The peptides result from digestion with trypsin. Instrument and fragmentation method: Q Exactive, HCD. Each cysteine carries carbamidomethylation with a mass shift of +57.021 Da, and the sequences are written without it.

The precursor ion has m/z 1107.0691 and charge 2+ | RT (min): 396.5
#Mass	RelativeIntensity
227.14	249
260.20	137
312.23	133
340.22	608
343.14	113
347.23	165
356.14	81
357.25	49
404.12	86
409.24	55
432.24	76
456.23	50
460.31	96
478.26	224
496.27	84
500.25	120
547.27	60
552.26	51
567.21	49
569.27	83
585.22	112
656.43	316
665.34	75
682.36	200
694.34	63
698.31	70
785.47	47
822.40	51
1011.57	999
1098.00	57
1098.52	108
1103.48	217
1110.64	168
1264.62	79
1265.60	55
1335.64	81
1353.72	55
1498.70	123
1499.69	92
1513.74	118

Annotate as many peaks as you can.
y2	260.20
y3	347.23
y4	460.31
y6	656.43
y7	785.47
y9	1011.57
y10	1110.64
y12	1353.72
y13	1513.74
b2	227.14
b3	340.22
b4	500.25
b9	1103.48
b5-H2O	569.27
b6-H2O	682.36
a3	312.23
int PEE	356.14
int CNE	404.12
int PEEPV	552.26
int PEEPVL	665.34

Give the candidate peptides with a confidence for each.
(+42.01)-ALICSICNEVPEEPVLSLK [90%]

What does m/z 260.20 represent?
m/z 260.20 is assigned as y2, that is, the last 2 residues (LK), charge 1+.

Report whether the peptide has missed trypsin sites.
Zero.

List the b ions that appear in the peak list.
b2, b3, b4 and b9.